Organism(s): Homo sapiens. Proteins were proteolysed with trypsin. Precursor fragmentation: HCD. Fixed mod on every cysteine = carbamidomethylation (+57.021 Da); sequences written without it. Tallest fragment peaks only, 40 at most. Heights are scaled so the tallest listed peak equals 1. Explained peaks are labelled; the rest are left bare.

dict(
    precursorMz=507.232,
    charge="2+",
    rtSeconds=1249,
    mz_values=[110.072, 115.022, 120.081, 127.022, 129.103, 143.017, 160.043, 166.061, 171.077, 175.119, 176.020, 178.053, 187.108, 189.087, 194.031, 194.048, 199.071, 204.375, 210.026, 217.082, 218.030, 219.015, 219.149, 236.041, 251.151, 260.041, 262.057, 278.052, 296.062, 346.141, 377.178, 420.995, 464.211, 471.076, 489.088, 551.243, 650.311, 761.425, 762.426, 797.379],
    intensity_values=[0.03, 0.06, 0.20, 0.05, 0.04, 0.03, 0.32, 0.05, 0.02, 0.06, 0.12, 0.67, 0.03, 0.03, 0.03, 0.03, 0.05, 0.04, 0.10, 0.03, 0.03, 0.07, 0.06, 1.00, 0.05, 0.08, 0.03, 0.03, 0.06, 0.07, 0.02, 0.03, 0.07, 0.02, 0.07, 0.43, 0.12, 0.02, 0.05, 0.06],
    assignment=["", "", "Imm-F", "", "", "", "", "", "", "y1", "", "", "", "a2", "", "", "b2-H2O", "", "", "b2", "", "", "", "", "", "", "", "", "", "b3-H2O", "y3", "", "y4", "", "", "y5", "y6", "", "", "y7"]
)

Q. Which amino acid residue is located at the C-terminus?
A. Arginine (R).

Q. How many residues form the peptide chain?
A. It has 9 residues.

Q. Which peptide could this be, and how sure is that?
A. ESFVSSSDR, probability 99%

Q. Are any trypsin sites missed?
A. No missed cleavages.

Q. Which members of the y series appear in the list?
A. y1, y3, y4, y5, y6 and y7.

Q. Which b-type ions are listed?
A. b2.